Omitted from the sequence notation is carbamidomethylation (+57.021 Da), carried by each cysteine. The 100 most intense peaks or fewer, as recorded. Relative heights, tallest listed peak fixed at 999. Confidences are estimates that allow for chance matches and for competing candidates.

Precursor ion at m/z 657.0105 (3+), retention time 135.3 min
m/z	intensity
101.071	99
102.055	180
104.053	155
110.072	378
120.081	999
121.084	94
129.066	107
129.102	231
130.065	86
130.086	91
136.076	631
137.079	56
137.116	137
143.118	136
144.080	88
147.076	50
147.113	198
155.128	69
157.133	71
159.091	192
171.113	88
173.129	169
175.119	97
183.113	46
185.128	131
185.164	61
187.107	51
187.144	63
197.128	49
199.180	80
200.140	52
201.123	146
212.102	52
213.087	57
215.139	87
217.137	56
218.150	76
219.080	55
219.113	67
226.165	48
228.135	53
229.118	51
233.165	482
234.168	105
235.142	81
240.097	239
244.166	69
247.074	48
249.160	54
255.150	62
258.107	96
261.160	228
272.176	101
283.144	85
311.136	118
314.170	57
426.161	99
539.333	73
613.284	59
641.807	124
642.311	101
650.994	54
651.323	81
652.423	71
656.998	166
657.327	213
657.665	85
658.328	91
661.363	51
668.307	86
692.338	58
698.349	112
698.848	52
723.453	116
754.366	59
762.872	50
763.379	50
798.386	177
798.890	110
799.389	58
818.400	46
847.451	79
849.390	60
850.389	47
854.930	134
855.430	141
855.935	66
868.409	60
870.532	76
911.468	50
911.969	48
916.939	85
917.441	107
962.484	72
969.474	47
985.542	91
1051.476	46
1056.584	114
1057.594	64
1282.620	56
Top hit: FIIAEIGQN[+0.9840]HQGDLDVAK
Confidence: 45%
Alternatives: FIIAEIGQNHQ[+0.9840]GDLDVAK, 30%; FIIAEIGQ[+0.9840]NHQGDLDVAK, 20%
Positional isomers that this scan does not fully resolve.
Source protein: N-acetylneuraminate-9-phosphate synthase (NANS, Q9NR45)
Organism: Homo sapiens
Neutral mass: 1968.010 Da
Assigned peaks, assuming the first: 147.113 y1, 218.150 y2, 613.284 y11(2+), 1282.620 y12, 641.807 y12(2+), 698.349 y13(2+), 762.872 y14(2+), 798.386 y15(2+), 854.930 y16(2+), 911.468 y17(2+), 261.160 b2, 129.102 y1-18, 130.086 y1-17, 200.140 y2-18, 201.123 y2-17, 754.366 y14-17(2+), 818.400 b15-17(2+), 233.165 a2, 650.994 p-18(3+), 651.323 p-17(3+), 314.170 internal IAE, 101.071 immonium Q, 102.055 immonium E, 110.072 immonium H, 120.081 immonium F, 121.084 immonium F isotope, 234.168 a2 isotope, 642.311 y12(2+) isotope, 698.848 y13(2+) isotope, 763.379 y14(2+) isotope, 798.890 y15(2+) isotope, 799.389 y15(2+) 2nd isotope, 855.430 y16(2+) isotope, 855.935 y16(2+) 2nd isotope, 911.969 y17(2+) isotope

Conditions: The specimen is from Homo sapiens. The sample: material: prostate tissue (FFPE radical prostatectomy); extract: whole cell protein extract, SAX fractionated; method: Super-SILAC spike-in reference, Q Exactive. Fragmentation was carried out by HCD.